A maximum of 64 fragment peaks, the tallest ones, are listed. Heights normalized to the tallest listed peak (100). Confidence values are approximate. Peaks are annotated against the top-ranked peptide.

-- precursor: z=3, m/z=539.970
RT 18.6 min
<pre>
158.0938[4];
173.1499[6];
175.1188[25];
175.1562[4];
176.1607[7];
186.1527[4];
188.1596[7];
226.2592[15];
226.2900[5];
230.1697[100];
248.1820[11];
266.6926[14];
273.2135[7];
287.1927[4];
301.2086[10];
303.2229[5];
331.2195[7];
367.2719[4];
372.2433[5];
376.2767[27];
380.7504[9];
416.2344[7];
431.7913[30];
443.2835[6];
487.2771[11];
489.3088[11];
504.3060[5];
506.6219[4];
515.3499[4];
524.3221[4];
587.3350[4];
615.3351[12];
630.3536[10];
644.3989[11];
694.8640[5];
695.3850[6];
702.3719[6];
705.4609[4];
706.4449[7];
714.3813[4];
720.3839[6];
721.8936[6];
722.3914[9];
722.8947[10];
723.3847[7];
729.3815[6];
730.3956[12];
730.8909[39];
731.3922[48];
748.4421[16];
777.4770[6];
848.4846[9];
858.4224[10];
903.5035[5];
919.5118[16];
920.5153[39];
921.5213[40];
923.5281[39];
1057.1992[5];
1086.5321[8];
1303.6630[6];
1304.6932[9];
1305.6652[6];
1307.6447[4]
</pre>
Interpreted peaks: [(175.12, "y(1)"), (266.69, "y(2)²⁺"), (331.22, "y(3)²⁺"), (380.75, "y(4)²⁺"), (630.35, "y(9)²⁺"), (416.23, "b(2)"), (487.28, "b(3)"), (615.34, "b(4)"), (729.38, "b(5)"), (858.42, "b(6)"), (1086.53, "b(8)"), (722.39, "b(9)²⁺"), (158.09, "y(1)-NH3"), (515.35, "y(2)-NH3"), (644.40, "y(3)-NH3"), (372.24, "y(4)-NH3²⁺"), (587.34, "a(4)"), (230.17, "intact tag"), (722.89, "b(9)²⁺ iso1")]
ID: (tmt)-EGAQNEVEK(tmt)R
P(correct): 99%
Alternative assignments: none
PTMs: a TMT 6/10/11-plex tag on the N-terminus and a TMT 6/10/11-plex tag on K9
Monoisotopic mass: 1616.8888 Da
Bond coverage: 9 of 9
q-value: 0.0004
Organism: Homo sapiens
Observed mass: 1616.888 Da

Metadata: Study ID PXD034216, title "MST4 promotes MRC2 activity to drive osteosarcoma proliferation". Taxon: Homo sapiens. Proteolytic enzyme: trypsin. Which instrument and fragmentation? Orbitrap Fusion and HCD.